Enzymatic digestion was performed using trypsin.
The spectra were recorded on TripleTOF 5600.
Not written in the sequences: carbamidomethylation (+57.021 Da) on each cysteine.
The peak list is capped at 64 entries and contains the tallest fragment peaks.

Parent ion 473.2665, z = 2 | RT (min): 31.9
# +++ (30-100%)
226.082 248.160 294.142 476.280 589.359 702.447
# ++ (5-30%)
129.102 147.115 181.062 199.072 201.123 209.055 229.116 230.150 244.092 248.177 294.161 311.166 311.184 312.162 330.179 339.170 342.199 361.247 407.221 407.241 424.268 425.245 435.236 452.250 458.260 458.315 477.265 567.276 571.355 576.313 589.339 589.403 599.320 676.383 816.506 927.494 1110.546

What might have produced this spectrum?
* ENIIDLTK, probability 99%

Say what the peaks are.
129.102 y1-H2O
147.115 y1
226.082 b2-H2O
230.150 y2-H2O
244.092 b2
248.160 y2
339.170 b3-H2O
361.247 y3
452.250 b4-H2O
458.260 y4-H2O
476.280 y4
567.276 b5-H2O
571.355 y5-H2O
589.359 y5
702.447 y6

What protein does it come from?
Major urinary protein 4 (Mup4, P11590), residues 162 to 169.

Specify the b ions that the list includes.
b2.

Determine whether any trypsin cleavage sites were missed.
Missed sites: 0.